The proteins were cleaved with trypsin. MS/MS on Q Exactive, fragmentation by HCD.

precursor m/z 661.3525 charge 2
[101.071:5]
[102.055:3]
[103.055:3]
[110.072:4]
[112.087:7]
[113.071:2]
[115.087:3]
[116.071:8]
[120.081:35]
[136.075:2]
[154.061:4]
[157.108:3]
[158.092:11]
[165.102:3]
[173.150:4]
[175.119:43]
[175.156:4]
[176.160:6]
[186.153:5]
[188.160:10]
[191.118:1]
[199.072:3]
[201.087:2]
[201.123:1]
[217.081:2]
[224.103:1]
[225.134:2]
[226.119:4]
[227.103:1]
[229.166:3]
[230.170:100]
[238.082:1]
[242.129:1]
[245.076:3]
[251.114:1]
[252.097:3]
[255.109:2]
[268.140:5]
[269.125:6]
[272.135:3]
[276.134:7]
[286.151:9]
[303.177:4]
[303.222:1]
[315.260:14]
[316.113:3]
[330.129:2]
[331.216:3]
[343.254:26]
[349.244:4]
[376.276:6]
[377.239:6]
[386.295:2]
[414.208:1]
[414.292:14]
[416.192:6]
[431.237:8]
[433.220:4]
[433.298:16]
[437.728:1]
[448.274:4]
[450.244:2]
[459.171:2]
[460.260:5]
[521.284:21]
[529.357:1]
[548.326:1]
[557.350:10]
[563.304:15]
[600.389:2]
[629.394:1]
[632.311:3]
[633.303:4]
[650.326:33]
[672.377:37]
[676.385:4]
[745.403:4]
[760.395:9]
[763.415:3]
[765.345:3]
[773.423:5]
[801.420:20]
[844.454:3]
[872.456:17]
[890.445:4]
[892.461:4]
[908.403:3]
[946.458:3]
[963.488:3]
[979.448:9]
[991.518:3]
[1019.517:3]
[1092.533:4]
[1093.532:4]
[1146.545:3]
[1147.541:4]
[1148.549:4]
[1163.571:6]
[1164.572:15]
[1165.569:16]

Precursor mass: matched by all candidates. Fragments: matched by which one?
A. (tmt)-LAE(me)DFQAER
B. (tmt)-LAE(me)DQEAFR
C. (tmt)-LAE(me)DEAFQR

Best fit: C
b and y ions that find a matching peak: 9 for A, 9 for B and 14 for C.

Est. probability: 90%
Fragment ions:
Imm-Q 101.071
Imm-E 102.055
Imm-R-NH3 112.087
Imm-F 120.081
y1-H2O 157.108
y1-NH3 158.092
y1 175.119
int EA 201.087
int DE-CO 217.081
tag ion 230.170
int DE 245.076
int FQ 276.134
y2-NH3 286.151
y2 303.177
a1 315.260
int DEA 316.113
int AE(me)D 330.129
b1 343.254
a2 386.295
b2 414.292
y3-NH3 433.220
y3 450.244
int AE(me)DE 459.171
y4 521.284
a3 529.357
b3 557.350
y5-H2O 632.311
y5-NH3 633.303
y5 650.326
b4 672.377
a5 773.423
b5 801.420
b6 872.456
y7 908.403
y8 979.448
b7 1019.517